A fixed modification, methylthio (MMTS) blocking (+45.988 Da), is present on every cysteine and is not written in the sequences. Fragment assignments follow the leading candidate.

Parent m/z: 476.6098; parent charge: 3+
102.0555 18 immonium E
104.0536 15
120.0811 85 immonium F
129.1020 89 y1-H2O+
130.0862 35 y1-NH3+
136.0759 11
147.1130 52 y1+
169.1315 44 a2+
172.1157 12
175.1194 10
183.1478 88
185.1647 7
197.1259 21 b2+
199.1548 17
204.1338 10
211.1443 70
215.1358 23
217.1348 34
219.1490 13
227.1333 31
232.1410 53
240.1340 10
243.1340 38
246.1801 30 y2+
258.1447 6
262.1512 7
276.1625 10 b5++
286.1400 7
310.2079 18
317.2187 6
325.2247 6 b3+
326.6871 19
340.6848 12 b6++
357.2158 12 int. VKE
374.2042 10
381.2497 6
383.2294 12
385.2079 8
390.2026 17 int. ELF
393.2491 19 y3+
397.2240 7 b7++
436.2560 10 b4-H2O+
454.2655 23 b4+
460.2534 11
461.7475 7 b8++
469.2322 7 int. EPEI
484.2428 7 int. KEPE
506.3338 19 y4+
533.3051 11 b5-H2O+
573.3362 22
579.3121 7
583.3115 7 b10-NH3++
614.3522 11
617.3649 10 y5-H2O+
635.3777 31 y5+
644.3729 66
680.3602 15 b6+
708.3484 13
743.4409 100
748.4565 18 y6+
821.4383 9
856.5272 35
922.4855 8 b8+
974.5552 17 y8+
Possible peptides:
#1 PVKEPEIELFVK (prob. 0.99)
Modifications: none; Elemental formula: C68H110N14O19; Calculated mass: 1426.8072 Da; Precursor mass error: +0.3 ppm; Explained intensity: 44%; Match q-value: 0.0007; Protein match: Chloride intracellular channel protein (RCJMB04_10k5, Q5ZKI1); Residues: 5-16; Organism: Gallus gallus; Observed mass: 1426.808 Da; Order taken from the database: P1-V2

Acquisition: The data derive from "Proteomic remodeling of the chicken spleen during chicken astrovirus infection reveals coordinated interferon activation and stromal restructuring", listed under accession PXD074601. This sample is of Gallus gallus origin. Experimental condition: strain: specific-pathogen-free White Leghorn; material: spleen; time: 4 days post-infection. The proteins underwent trypsin digestion. Spectra were acquired on Q Exactive.